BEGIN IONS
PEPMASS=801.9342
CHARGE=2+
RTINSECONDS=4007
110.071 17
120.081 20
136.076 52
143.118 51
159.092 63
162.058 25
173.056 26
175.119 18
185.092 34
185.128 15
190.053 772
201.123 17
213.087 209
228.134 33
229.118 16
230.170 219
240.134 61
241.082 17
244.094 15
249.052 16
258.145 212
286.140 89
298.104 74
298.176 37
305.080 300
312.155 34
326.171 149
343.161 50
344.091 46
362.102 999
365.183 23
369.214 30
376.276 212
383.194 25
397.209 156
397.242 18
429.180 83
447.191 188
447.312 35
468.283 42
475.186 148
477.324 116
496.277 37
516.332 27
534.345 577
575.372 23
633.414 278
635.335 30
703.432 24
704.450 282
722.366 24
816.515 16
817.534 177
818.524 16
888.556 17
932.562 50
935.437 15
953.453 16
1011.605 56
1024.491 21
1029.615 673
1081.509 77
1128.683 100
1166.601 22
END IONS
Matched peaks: 162.06 a1; 173.06 internal-DG; 185.09 internal-PD-CO; 185.13 internal-IA; 190.05 b1; 201.12 internal-DI-CO; 213.09 internal-PD; 228.13 internal-AVG; 229.12 internal-DI; 230.17 tag ion; 240.13 internal-VGT-H2O; 241.08 b2-CH4SO; 258.15 internal-VGT; 286.14 internal-DGI; 298.10 b3-CH4SO; 305.08 b2; 312.16 internal-VPD; 326.17 internal-PDI; 344.09 b3-H2O; 362.10 b3; 376.28 y1; 397.21 internal-PDIA; 447.19 a4; 475.19 b4; 477.32 y2; 496.28 internal-PDIAV; 516.33 y3-H2O; 534.35 y3; 633.41 y4; 704.45 y5; 817.53 y6; 932.56 y7; 1011.61 y8-H2O; 1029.62 y8; 1128.68 y9
Suggested sequence: (+42.01)-M(+15.99)DGIVPDIAVGTK(+229.16) [almost certain]
Mods: acetylation on the N-terminus, oxidation on M1 and a TMT 6/10/11-plex tag on K13
Calculated monoisotopic mass: 1601.8537 Da
Precursor error: +0.1 ppm
Share of listed intensity explained: 88%
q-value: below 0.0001
Protein match: Polypyrimidine tract-binding protein 1 (PTBP1, P26599)
Protein positions: 1-13
Precursor neutral mass: 1601.854 Da
Order not shown by the fragments: none

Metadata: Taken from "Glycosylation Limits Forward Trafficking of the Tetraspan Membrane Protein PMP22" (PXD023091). The sample under study is from Homo sapiens. Protein digestion was performed with trypsin. Precursors were fragmented using HCD.